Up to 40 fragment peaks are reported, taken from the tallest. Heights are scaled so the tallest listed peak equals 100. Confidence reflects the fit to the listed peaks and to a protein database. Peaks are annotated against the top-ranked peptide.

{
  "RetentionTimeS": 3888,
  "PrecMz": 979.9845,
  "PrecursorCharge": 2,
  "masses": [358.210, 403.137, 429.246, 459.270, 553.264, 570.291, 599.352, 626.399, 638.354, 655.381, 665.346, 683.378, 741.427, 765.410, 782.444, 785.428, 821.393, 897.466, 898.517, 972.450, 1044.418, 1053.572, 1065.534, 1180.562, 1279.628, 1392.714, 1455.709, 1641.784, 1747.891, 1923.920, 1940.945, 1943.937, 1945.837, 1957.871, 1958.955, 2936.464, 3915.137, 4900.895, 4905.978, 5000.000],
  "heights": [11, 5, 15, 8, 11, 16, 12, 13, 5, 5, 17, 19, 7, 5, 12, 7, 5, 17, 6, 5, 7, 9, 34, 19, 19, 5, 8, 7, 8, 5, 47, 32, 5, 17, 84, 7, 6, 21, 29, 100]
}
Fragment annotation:
358.210 → y3
429.246 → y4
599.352 → y6
785.428 → y7
898.517 → y8
1044.418 → b9-NH3
1958.955 → p
Rank 1: QPNC[Carbamidomethyl]QGYNVLWGIAPNK - very likely
Modified residues: carbamidomethylation on C4; Elemental formula: C87H131N25O25S; Error: +3.9 ppm; Share of listed intensity explained: 21%; From protein: Possible xylosidase/arabinosidase-like protein (B3G489); Position in protein: 512-528; Measured neutral mass: 1957.954 Da

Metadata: The sample was taken from Adineta vaga. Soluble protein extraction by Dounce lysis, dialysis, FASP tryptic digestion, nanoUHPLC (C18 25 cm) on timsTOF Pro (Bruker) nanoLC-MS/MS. Experimental condition: material: whole animal soluble protein extract. Digestion of the proteins employed trypsin. Measurements were performed with timsTOF Pro as the instrument.